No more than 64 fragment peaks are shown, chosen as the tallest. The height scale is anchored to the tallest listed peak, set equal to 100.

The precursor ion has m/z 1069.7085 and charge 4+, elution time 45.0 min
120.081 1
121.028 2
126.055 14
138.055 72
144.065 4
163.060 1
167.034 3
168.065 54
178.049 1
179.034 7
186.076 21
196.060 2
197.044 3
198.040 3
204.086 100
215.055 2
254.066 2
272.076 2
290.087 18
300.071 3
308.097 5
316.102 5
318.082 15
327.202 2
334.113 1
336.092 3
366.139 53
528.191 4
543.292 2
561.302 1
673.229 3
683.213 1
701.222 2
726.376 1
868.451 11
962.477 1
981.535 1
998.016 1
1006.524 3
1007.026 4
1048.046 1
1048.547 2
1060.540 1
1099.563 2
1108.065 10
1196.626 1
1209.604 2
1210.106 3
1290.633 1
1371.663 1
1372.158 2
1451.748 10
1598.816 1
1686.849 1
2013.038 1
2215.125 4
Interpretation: VNLSFPSAQSLPASDTHLK, glycosylated (about 2262 Da of glycan, composition uncertain), taking the precursor as the M+2 isotope peak [fairly confident]
Precursor neutral mass: 4274.805 Da
Annotated peaks:
HexNAc: 204.086
HexNAc fragment: 138.055
HexNAc-2H2O: 168.065
HexHexNAc: 366.139
HexNAc-H2O: 186.076
NeuGc-H2O: 290.087
y_8: 868.451
y_14: 1451.748
Y1^2: 1108.065
NeuGc: 308.097
Hex2HexNAc: 528.191
Y0^2+i: 1007.026
HexNAc fragment: 144.065
Y1: 2215.125
Y2^2+i: 1210.106
Y0^2: 1006.524
Y4^2+i: 1372.158
Y2^2: 1209.604
b_5-H2O: 543.292
b_3: 327.202
y_14^2: 726.376
y_15: 1598.816
Y3^2: 1290.633
b_5: 561.302
Y4^2: 1371.663
y_11: 1196.626
y_9: 981.535
imm(F): 120.081

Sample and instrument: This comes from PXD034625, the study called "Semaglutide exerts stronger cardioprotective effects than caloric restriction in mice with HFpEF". organism=Mus musculus. Experimental condition: material: blood plasma. For digestion, trypsin was used. Fragmentation used: HCD.